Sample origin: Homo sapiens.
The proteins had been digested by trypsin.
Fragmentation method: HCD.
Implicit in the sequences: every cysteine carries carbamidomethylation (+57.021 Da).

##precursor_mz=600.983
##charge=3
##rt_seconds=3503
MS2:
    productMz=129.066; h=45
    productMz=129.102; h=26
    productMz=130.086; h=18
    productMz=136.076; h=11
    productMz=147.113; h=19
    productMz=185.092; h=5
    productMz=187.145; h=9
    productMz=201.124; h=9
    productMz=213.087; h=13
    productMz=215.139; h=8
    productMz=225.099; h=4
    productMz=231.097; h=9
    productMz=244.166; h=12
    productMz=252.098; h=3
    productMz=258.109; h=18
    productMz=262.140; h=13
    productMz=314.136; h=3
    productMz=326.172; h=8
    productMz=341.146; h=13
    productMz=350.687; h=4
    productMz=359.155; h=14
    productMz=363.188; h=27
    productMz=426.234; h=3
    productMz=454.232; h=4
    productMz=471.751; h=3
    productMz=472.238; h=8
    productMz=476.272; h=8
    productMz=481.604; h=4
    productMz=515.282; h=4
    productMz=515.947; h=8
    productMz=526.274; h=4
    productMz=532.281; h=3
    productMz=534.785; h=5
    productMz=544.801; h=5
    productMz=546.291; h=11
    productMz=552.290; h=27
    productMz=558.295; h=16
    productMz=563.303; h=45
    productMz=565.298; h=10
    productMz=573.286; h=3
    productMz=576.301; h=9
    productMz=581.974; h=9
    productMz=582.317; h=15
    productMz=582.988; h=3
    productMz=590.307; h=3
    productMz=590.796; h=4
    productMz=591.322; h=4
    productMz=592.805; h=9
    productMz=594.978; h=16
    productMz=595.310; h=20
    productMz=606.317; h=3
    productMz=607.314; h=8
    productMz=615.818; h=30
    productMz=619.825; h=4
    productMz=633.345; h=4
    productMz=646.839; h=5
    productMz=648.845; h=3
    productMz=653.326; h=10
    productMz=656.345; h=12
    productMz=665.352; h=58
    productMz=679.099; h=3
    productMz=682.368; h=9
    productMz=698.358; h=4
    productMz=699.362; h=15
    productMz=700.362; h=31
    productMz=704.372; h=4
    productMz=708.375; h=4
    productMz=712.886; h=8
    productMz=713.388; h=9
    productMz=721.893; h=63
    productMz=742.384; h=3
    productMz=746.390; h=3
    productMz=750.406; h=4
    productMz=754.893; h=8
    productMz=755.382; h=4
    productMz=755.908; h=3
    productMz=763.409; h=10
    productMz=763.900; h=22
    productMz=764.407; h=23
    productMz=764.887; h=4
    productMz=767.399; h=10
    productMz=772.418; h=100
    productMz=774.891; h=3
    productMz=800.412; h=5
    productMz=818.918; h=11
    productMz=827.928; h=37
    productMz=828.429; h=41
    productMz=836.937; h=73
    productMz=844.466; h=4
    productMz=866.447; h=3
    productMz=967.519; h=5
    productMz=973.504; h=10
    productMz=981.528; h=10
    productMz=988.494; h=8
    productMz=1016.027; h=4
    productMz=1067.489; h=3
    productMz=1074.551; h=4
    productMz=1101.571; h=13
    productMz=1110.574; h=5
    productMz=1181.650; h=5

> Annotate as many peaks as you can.
772.418: y13++ | 836.937: y14++ | 721.893: y12++ | 665.352: y11++ | 563.303: y5 | 129.066: b2 | 828.429: y14-NH3++ | 700.362: y6 | 615.818: y10++ | 363.188: y3 | 129.102: y1-H2O | 764.407: y13-NH3++ isotope | 763.900: y13-NH3++ | 595.310: prec-NH3+++ | 147.113: y1 | 258.109: b3 | 130.086: y1-NH3 | 558.295: y14+++ | 594.978: prec-H2O+++ | 359.155: b4 | 262.140: y2 | 1101.571: b10 | 213.087: int ET-H2O | 341.146: b4-H2O | 656.345: y11-H2O++ | 818.918: b15-H2O++ | 565.298: y9++ | 763.409: y13-H2O++ | 713.388: y12-NH3++ | 187.145: int TL-CO | 231.097: int ET | 581.974: y15+++ | 201.124: int VT | 988.494: b9 | 215.139: int TL | 472.238: b5 | 476.272: y4 | 712.886: y12-H2O++ | 515.282: y13+++ | 454.232: b5-H2O | 350.687: y6++ | 225.099: int HS | 619.825: b11++

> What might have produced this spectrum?
GAETLVTRCLHSLTDK
Confidence: 99%